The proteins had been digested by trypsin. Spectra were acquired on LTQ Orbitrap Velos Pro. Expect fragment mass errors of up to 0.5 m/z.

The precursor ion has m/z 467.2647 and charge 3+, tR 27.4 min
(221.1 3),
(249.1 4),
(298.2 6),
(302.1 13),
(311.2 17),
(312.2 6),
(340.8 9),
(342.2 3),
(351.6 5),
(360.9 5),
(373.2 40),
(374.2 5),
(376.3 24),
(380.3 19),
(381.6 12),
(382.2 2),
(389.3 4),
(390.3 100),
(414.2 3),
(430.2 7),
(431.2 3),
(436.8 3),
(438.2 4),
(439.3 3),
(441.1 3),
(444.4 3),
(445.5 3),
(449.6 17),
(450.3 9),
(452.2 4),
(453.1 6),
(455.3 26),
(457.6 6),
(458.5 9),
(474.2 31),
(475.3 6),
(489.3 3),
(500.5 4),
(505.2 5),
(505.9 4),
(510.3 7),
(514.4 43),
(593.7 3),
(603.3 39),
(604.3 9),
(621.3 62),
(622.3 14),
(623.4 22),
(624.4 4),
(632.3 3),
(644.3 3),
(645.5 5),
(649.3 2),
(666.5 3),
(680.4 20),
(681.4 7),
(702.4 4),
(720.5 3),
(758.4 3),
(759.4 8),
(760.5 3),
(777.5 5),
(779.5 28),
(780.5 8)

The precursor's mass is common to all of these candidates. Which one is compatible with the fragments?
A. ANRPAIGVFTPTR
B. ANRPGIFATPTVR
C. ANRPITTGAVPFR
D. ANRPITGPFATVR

A (ANRPAIGVFTPTR).

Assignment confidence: high
Assigned peaks: b8 2+ 390.3; y5 621.3; b10 2+ 514.4; y3 373.2; y5-H2O 603.3; y4 474.2; b8 779.5; b6 623.4; b7 680.4; y7-H2O 2+ 380.3; y5 2+ 311.2; y5 isotope 622.3; b7 2+ 340.8; b8 isotope 780.5; b5 510.3; b7 isotope 681.4; y4 isotope 475.3; y3 isotope 374.2; y7 777.5; b6 isotope 624.4; y7 2+ 389.3; b3 342.2; y6 720.5